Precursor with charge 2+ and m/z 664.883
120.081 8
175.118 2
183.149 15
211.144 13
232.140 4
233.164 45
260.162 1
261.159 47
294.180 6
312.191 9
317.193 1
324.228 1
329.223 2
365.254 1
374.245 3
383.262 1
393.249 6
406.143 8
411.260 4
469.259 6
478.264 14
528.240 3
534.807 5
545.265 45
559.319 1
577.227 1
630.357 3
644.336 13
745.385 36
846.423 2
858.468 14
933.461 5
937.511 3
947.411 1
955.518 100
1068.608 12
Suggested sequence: FILPLTVPSEGR
Probability: 99%
Modified residues: none | Chemical formula: C62H101N15O17 | Calculated monoisotopic mass: 1327.7500 Da | Explained intensity: 92% | Backbone bonds with an ion: 8 of 11 | From protein: MON2 protein (SMACR_03354, A0A8S8ZKV0) | Precursor neutral mass: 1327.751 Da | Order not fixed by the main ion series: F1-I2, P8-E10
Ions assigned:
120.081 8 imm F
175.118 2 y(1)
183.149 15 internal LP-CO
211.144 13 internal LP
232.140 4 y(2)
233.164 45 a(2)
260.162 1 ?
261.159 47 b(2)
294.180 6 internal PLT-H2O
312.191 9 internal PLT
317.193 1 ?
324.228 1 internal ILP
329.223 2 ?
365.254 1 ?
374.245 3 b(3)
383.262 1 ?
393.249 6 ?
406.143 8 ?
411.260 4 internal PLTV
469.259 6 y(9)-H2O++
478.264 14 y(9)++
528.240 3 y(5)-NH3
534.807 5 y(10)++
545.265 45 y(5)
559.319 1 ?
577.227 1 ?
630.357 3 ?
644.336 13 y(6)
745.385 36 y(7)
846.423 2 ?
858.468 14 y(8)
933.461 5 ?
937.511 3 y(9)-H2O
947.411 1 ?
955.518 100 y(9)
1068.608 12 y(10)

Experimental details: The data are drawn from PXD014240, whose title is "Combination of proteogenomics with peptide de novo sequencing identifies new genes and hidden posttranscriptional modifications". Derived from Sordaria macrospora. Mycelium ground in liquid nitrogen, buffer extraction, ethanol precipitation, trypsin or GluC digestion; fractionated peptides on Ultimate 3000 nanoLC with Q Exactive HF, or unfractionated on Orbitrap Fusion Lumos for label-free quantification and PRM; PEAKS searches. Sample conditions: strain: R19027 (wild type); genotype: wild type; genome: PRJNA391581; material: mycelium; time: 7 days; medium: BMM liquid medium; method: trypsin digestion, pH 8. Digestion: trypsin.